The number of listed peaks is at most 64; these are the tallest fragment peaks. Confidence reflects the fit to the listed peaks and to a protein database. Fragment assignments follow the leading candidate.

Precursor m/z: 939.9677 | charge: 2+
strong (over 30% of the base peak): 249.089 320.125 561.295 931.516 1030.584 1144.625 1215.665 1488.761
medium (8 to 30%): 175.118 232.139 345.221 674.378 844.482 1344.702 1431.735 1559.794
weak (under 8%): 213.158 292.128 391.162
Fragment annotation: y1 +R = 175.12, y2 +G = 232.14, y3 +L = 345.22, y5 +SE = 561.30, y6 +L = 674.38, y8 +GL = 844.48, y9 +S = 931.52, y10 +V = 1030.58, y11 +N = 1144.63, y12 +A = 1215.67, y13 +E = 1344.70, y14 +S = 1431.74, y15 +G = 1488.76, y16 +A = 1559.79, b2 +M[+15.9949]T = 249.09, b3 +A = 320.13, b4 +A = 391.16, a3 = 292.13
Putative IDs:
1) M[+15.9949]TAAGSEANVSGLLSELGR, probability 99%
Modified residues: oxidation on M1
Formula: C76H131N23O30S
Calculated mass: 1877.9153 Da
Share of listed intensity explained: 100%
Cleavages seen: 15 of 18
Observed mass: 1877.921 Da
Order taken from the database: M1-T2, G12-L13, S15-E16

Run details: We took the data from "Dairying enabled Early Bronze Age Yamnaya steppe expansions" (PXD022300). The digest was prepared with trypsin. Acquired on Q Exactive HF.